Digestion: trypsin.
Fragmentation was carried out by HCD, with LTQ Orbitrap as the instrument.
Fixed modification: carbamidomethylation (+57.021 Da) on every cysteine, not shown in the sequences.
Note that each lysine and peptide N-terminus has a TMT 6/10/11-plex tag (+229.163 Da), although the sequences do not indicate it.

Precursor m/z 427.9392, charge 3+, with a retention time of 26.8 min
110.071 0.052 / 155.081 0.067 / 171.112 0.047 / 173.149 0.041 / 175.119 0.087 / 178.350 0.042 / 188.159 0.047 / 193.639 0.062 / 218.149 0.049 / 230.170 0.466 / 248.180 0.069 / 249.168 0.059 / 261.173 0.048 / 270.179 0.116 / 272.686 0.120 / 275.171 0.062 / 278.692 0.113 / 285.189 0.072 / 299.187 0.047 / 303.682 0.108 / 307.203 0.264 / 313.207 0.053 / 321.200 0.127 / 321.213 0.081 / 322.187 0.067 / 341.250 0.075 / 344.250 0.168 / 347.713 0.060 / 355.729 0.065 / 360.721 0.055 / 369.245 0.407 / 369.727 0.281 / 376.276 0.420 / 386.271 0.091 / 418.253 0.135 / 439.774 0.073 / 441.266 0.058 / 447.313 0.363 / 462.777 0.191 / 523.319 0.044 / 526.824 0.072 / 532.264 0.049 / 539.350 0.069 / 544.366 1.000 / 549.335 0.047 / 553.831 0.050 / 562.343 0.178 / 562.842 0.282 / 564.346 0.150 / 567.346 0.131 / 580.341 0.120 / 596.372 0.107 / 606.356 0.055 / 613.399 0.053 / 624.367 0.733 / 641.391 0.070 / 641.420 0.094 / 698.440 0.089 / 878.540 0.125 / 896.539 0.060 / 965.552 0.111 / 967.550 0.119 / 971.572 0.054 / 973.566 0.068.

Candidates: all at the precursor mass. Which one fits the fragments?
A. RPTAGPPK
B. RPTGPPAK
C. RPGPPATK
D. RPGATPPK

The answer is B. Matching the b and y ions to the spectrum gives 5 for A, 14 for B, 4 for C and 4 for D.

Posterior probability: 0.99
Peaks accounted for:
155.081 → internal GP
193.639 → b1++
230.170 → cleaved tag
272.686 → y3++
321.200 → b4++
321.213 → y4++
360.721 → b5-H2O++
369.727 → b5++
376.276 → y1
386.271 → b1
418.253 → b6++
447.313 → y2
544.366 → y3
567.346 → b3-NH3
613.399 → a4
624.367 → b4-NH3
641.391 → b4
641.420 → y4
698.440 → y5
896.539 → y7